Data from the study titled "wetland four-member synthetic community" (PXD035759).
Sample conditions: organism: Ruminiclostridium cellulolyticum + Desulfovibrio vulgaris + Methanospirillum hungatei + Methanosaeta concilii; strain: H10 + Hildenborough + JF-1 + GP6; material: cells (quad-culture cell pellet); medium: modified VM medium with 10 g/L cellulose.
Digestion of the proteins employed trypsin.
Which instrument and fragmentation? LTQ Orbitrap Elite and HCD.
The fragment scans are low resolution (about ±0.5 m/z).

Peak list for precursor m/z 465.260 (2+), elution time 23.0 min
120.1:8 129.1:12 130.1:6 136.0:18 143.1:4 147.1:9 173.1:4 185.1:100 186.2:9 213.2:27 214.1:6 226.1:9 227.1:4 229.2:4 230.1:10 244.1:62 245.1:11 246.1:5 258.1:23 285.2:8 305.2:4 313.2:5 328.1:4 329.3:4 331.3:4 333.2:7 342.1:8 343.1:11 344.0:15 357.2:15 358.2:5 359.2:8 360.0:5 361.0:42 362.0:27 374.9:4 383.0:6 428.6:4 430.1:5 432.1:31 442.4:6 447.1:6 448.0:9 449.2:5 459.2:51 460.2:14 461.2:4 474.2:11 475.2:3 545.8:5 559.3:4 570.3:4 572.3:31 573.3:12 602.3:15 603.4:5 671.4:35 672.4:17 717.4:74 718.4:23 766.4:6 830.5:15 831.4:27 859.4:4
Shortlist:
#1 VIDGGMIPK: 99%
Modifications: none | Share of listed intensity explained: 43% | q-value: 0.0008 | Order not fixed by the main ion series: none
Explained peaks: 129.1 y1-H2O | 147.1 y1 | 185.1 a2 | 213.2 b2 | 226.1 y2-H2O | 244.1 y2 | 328.1 b3 | 357.2 y3 | 358.2 y3+i | 359.2 y7²⁺ | 442.4 b5 | 573.3 b6 | 602.3 y6 | 603.4 y6+i | 717.4 y7 | 718.4 y7+i | 830.5 y8